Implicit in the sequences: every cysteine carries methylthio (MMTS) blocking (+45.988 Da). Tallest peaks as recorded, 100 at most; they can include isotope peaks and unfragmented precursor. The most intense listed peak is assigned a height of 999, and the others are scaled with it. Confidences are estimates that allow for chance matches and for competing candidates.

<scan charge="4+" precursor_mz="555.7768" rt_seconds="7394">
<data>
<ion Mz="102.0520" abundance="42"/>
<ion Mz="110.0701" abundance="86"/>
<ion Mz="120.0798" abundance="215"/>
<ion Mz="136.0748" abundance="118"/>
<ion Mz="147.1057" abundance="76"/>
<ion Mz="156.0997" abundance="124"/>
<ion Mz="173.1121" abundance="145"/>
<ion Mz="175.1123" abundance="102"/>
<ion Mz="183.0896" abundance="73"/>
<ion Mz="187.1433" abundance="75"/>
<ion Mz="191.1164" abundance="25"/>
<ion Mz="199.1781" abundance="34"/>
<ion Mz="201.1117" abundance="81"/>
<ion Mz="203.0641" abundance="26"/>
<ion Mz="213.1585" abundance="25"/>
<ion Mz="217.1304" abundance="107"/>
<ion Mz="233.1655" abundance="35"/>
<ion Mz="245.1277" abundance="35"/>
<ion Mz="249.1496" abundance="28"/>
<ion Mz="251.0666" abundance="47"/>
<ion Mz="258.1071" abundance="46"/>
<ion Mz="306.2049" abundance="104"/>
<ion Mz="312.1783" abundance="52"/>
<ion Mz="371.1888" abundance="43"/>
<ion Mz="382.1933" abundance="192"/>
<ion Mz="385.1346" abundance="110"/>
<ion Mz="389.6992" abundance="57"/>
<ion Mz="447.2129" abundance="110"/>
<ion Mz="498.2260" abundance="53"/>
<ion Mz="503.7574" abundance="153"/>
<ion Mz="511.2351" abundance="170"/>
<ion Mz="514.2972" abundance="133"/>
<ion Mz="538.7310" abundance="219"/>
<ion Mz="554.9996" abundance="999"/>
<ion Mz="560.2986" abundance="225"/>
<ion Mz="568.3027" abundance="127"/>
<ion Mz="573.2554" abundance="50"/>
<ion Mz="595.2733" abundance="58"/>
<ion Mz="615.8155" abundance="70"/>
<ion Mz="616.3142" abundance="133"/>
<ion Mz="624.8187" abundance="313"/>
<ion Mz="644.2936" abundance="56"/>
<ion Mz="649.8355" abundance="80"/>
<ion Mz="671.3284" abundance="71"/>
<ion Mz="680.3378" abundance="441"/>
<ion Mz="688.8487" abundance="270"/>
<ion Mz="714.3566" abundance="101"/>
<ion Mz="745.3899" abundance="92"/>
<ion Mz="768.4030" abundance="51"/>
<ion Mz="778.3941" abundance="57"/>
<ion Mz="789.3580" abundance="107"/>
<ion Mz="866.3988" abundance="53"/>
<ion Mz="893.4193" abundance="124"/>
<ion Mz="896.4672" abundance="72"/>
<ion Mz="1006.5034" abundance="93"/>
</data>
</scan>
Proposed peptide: EASDLGASLQELLDEHSLHR (confident, 99%)
Elemental formula: C93H150N28O35
Calculated monoisotopic mass: 2219.0818 Da
Mass error: -1.7 ppm
Matched intensity: 38%
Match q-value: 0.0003
Protein: C2H2-type domain-containing protein (HPBE_LOCUS5628, A0A183FG76)
Precursor neutral mass: 2219.078 Da
Explained peaks:
imm H	110.07
SD internal	203.06
QE internal	258.11
y2	312.18
LQE internal	371.19
b4-H2O	385.13
y6++	389.70
y7++	447.21
y8++	503.76
y9++	560.30
b6	573.26
y10-H2O++	615.82
y10++	624.82
b7	644.29
y11-NH3++	680.34
y11++	688.85
y12++	745.39
y6	778.39
y7	893.42
y8	1006.50

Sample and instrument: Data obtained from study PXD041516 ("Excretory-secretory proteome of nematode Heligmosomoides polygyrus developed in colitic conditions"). The sample was prepared from Heligmosomoides polygyrus bakeri. Experimental condition: material: excretory-secretory products; time: L4 stage (6 days post infection). Digestion protease: trypsin. Recorded on LTQ Orbitrap Elite.